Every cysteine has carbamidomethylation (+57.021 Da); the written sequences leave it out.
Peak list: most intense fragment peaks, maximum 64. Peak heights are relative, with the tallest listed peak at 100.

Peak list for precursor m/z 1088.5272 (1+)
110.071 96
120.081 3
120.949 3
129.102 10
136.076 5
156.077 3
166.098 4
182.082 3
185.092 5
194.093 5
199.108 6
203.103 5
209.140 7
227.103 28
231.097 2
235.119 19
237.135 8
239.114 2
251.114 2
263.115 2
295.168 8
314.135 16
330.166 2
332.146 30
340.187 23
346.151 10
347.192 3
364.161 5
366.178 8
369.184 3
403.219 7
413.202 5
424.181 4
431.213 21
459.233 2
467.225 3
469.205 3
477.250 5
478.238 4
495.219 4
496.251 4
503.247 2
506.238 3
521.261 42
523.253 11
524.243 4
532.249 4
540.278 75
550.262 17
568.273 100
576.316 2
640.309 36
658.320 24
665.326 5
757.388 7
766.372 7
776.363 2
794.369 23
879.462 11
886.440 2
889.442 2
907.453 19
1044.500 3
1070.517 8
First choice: TTEVHPELY
Match probability: 99%
Elemental formula: C49H73N11O17
Precursor error: +1.2 ppm
Matched intensity: 86%
Bond coverage: 7 of 8
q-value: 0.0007
Protein match: Endoplasmic reticulum-Golgi intermediate compartment protein 3 (ERGIC3, Q9Y282)
Position in protein: 51-59
Taxon: Homo sapiens
Precursor neutral mass: 1087.520 Da
Peak annotations:
110.071	imm(H)
136.076	imm(Y)
182.082	y1+
199.108	int PE-CO
203.103	b2+
209.140	int VH-CO
227.103	int PE
231.097	int TE
235.119	int HP
237.135	int VH
295.168	y2+
330.166	int TEV
332.146	b3+
340.187	int PEL
346.151	int HPE-H2O
364.161	int HPE
366.178	int EVH
403.219	a4+
413.202	b4-H2O+
431.213	b4+
467.225	int TEVH
503.247	y4-H2O+
521.261	y4+
540.278	a5+
550.262	b5-H2O+
568.273	b5+
640.309	y5-H2O+
658.320	y5+
665.326	b6+
757.388	y6+
766.372	a7+
776.363	b7-H2O+
794.369	b7+
879.462	a8+
886.440	y7+
889.442	b8-H2O+
907.453	b8+
1070.517	precursor-H2O+

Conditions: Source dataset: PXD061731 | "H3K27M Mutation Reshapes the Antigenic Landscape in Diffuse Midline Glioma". Species: Homo sapiens. The study asks how the H3K27M histone mutation shapes HLA class I peptide presentation in paediatric diffuse midline glioma. Patient-derived H3K27M-mutant cell lines and isogenic lines with the mutant allele knocked out were profiled by immunopeptidomics, basal and after IFN-gamma stimulation. This subset holds the untreated BT245 parental and knockout samples, each as two acetonitrile fraction pools. Which protease was used? None; the peptides were measured undigested. Instrument: Orbitrap Exploris 480, HCD.